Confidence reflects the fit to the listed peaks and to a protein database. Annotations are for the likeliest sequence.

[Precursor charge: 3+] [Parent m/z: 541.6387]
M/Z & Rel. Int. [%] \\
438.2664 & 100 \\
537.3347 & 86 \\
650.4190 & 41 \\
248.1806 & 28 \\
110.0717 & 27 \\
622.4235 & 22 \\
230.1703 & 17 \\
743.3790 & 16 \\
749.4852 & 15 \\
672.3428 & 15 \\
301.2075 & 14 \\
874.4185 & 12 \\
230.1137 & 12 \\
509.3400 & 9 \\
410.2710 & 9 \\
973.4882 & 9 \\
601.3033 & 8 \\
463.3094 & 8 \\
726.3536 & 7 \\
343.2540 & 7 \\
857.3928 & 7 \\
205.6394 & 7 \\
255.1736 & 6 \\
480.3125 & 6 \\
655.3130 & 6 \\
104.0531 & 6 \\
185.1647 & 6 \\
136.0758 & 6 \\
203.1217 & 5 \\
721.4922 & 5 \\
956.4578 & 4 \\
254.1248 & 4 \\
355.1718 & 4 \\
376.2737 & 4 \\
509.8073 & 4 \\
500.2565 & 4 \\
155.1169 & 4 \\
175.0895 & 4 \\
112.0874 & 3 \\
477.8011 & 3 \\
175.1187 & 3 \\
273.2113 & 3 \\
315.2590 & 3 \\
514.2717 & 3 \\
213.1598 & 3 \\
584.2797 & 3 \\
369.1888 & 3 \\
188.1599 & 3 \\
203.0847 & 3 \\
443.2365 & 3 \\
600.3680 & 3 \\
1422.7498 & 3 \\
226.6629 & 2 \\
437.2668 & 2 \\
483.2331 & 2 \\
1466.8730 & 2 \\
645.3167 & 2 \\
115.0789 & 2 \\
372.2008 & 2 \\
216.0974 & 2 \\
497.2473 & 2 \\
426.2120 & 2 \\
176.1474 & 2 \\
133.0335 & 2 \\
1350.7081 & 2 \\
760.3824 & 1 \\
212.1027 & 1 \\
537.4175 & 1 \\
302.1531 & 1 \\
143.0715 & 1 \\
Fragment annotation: y2 = 230.1137, y4 = 500.2565, y5 = 601.3033, y6 = 672.3428, y7 = 743.3790, y8 = 874.4185, y9 = 973.4882, b1 = 301.2075, b2 = 438.2664, b3 = 537.3347, b4 = 650.4190, b5 = 749.4852, y2-H2O = 212.1027, y3-NH3 = 369.1888, y4-NH3 = 483.2331, y5-NH3 = 584.2797, y6-NH3 = 655.3130, y7-NH3 = 726.3536, y8-NH3 = 857.3928, y9-NH3 = 956.4578, a1 = 273.2113, a2 = 410.2710, a3 = 509.3400, a4 = 622.4235, a5 = 721.4922, int(MA-CO) = 175.0895, int(VI-CO) = 185.1647, int(MA) = 203.0847, int(VI) = 213.1598, int(TN) = 216.0974, int(VMA) = 302.1531, int(TNR) = 372.2008, int(ATNR) = 443.2365, immonium M = 104.0531, immonium H = 110.0717, immonium R-NH3 = 112.0874, intact tag = 230.1703
Best match: (+229.16)-AHVIVMAATNRPN (0.99)
Calculated monoisotopic mass: 1621.8925 Da; Explained intensity: 78%; Species: Homo sapiens; Termini: one end was not made by the enzyme; Order taken from the database: N10-R11, P12-N13

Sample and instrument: The biological source of the sample is Homo sapiens. The sample: material: secretome (cell culture supernatant). Proteins were proteolysed with trypsin. Data acquired on Q Exactive.